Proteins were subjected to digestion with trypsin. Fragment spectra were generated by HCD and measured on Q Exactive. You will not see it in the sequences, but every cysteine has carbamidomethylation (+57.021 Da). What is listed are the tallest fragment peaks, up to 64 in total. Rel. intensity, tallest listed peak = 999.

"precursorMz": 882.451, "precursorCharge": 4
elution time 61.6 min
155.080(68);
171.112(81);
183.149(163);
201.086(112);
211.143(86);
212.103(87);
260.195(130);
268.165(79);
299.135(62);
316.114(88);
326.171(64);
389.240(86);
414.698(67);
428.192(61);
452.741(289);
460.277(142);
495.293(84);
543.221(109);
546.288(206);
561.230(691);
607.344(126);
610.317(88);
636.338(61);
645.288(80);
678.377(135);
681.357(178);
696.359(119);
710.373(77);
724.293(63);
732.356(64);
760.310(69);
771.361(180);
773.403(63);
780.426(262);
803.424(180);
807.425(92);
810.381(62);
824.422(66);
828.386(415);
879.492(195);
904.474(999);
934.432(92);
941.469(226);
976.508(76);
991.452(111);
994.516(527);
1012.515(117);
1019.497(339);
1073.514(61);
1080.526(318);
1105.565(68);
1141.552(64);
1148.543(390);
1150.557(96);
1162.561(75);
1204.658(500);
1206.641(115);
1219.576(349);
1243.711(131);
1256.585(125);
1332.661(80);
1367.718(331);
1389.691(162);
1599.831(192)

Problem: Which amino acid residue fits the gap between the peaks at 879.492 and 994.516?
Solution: That is a gap of 115.024, so it matches aspartate (D) (residue mass 115.027).

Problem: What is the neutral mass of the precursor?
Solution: It is 3525.775 Da, since (m/z − 1.00728) × 4 gives that value.

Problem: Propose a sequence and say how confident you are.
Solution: VAGGPLGEVVDPLYPGGSFDPLGLAEDPEAFAELK [very high]

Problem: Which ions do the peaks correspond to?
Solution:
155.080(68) [int GP];
171.112(81) [b(2)];
183.149(163) [int PL-CO];
201.086(112) [int AE];
211.143(86) [int PL];
212.103(87) [int GGP];
260.195(130) [y(2)];
268.165(79) [int GPL];
299.135(62) [int PGGS];
316.114(88) [int AED];
326.171(64) [int DPL];
389.240(86) [y(3)];
414.698(67) [n/a];
428.192(61) [n/a];
452.741(289) [y(8)++];
460.277(142) [y(4)];
495.293(84) [b(6)];
543.221(109) [n/a];
546.288(206) [n/a];
561.230(691) [int PGGSFD];
607.344(126) [y(5)];
610.317(88) [n/a];
636.338(61) [n/a];
645.288(80) [int PEAFAE];
678.377(135) [y(6)];
681.357(178) [b(8)];
696.359(119) [n/a];
710.373(77) [n/a];
724.293(63) [n/a];
732.356(64) [n/a];
760.310(69) [n/a];
771.361(180) [n/a];
773.403(63) [n/a];
780.426(262) [b(9)];
803.424(180) [n/a];
807.425(92) [y(7)];
810.381(62) [n/a];
824.422(66) [n/a];
828.386(415) [n/a];
879.492(195) [b(10)];
904.474(999) [y(8)];
934.432(92) [n/a];
941.469(226) [n/a];
976.508(76) [b(11)-H2O];
991.452(111) [n/a];
994.516(527) [b(11)];
1012.515(117) [n/a];
1019.497(339) [y(9)];
1073.514(61) [n/a];
1080.526(318) [y(21)++];
1105.565(68) [n/a];
1141.552(64) [n/a];
1148.543(390) [y(10)];
1150.557(96) [n/a];
1162.561(75) [n/a];
1204.658(500) [b(13)];
1206.641(115) [n/a];
1219.576(349) [y(11)];
1243.711(131) [n/a];
1256.585(125) [n/a];
1332.661(80) [y(12)];
1367.718(331) [b(14)];
1389.691(162) [y(13)];
1599.831(192) [y(15)]